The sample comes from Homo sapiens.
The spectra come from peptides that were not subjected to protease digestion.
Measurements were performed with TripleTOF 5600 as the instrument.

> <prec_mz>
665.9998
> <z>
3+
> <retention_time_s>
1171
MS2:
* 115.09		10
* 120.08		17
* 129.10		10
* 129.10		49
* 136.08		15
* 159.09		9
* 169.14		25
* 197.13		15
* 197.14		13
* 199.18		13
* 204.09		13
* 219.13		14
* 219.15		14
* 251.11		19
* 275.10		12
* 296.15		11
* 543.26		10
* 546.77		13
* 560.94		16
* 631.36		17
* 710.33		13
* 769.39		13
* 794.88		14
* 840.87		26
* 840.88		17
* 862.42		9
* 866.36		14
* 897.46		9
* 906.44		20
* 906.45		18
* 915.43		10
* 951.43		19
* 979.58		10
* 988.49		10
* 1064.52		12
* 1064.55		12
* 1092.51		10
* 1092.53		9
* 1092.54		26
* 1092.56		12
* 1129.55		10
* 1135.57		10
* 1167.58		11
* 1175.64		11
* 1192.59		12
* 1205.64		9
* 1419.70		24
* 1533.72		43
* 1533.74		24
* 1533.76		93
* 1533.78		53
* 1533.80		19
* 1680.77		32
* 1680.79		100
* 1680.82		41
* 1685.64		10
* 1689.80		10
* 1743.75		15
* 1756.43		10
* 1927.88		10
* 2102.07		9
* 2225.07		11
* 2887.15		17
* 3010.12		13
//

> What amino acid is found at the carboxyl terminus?
T, that is, threonine.

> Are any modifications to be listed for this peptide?
Yes, the following: oxidation on M13.

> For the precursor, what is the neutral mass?
By the relation M = (m/z − 1.00728) × 3, M is 1994.978 Da.

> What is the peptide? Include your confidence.
LLNYQHHWIVDNM(ox)PVT [very high, 99%]

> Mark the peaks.
219.13 -> y2 | 769.39 -> b6 | 906.45 -> b7 | 1092.54 -> b8 | 546.77 -> b8^2 | 1205.64 -> b9 | 1419.70 -> b11 | 1533.76 -> b12 | 1680.79 -> b13 | 199.18 -> a2 | 1064.55 -> a8 | 159.09 -> imm W